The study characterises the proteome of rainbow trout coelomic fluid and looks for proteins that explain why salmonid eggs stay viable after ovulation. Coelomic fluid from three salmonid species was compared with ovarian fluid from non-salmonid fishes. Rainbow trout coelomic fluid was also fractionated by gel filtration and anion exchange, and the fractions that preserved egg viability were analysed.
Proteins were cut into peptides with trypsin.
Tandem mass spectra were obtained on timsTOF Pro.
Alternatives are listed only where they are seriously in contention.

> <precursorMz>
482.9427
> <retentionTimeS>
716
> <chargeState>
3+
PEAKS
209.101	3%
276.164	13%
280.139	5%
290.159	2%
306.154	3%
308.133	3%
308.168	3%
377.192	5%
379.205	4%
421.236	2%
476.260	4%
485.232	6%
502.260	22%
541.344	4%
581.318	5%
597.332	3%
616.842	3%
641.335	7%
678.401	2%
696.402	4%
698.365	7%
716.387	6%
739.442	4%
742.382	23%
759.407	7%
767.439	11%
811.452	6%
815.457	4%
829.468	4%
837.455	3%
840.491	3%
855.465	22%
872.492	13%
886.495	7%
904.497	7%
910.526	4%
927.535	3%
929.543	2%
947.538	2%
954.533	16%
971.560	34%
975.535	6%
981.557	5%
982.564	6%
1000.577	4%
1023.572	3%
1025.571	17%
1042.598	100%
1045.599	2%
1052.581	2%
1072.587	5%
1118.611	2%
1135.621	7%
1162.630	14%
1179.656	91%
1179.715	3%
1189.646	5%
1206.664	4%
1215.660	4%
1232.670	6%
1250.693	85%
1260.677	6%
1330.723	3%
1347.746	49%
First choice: VPAHAVITRPETR, 99%
Chemical formula: C63H107N21O18 | Monoisotopic mass: 1445.8103 Da | Matched intensity: 60% | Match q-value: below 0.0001 | Observed mass: 1445.806 Da | Order not shown by the fragments: H4-A5, T8-R9, P10-E11, T12-R13
Matched peaks: 209.101 [int. AH], 276.164 [y2+], 280.139 [int. AHA], 306.154 [int. PAH], 308.168 [int. HAV], 377.192 [int. PAHA], 379.205 [int. AHAV], 476.260 [b5+], 485.232 [y4-NH3+], 502.260 [y4+], 616.842 [y11-H2O++], 641.335 [y5-NH3+], 742.382 [y6-NH3+], 759.407 [y6+], 855.465 [y7-NH3+], 872.492 [y7+], 954.533 [y8-NH3+], 971.560 [y8+], 1162.630 [y10-NH3+], 1179.656 [y10+], 1250.693 [y11+], 1330.723 [y12-NH3+], 1347.746 [y12+]